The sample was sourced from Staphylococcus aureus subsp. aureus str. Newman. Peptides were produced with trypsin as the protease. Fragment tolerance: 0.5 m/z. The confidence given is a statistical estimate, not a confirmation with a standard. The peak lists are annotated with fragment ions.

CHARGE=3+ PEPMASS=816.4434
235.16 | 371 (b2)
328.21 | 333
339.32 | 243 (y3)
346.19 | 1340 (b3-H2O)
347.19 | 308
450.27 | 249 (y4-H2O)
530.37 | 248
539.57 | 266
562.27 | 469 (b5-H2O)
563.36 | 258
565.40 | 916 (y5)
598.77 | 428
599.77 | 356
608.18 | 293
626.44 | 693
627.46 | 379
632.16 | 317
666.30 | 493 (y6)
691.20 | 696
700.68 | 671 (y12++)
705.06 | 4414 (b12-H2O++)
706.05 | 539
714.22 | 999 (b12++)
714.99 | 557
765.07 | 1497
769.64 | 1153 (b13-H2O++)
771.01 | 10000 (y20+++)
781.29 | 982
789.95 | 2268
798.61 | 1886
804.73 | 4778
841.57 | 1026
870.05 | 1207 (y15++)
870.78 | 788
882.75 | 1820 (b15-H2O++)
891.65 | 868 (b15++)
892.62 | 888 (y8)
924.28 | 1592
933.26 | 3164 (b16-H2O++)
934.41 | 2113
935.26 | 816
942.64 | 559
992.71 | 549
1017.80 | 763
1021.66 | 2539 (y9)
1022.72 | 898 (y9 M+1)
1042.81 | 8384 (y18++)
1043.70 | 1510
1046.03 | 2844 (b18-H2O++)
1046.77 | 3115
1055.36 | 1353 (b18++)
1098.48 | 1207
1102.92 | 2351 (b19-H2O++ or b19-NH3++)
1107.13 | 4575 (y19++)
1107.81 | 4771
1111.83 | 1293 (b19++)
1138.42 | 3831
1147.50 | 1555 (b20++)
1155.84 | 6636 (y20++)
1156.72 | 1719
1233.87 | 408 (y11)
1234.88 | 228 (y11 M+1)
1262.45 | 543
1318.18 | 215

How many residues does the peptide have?
Residue count: 21.

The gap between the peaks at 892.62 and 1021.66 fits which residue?
The peaks are 129.04 apart, matching glutamate (E) with residue mass 129.04.

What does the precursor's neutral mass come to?
In daltons, 2446.308, from (m/z − 1.00728) × 3.

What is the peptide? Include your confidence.
HPETDEIIIR(+10)PDELITPEIAK(+8)
Confidence in the match: almost certain

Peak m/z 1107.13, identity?
You are looking at y19++ at m/z 1107.13, which corresponds to the last 19 residues (ETDEIIIRPDELITPEIAK), charge 2+.

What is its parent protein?
DNA-directed RNA polymerase subunit beta' (rpoC, P0C1T4), residues 858 to 878 (shared; other genes: 1).

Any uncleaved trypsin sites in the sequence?
Zero missed sites.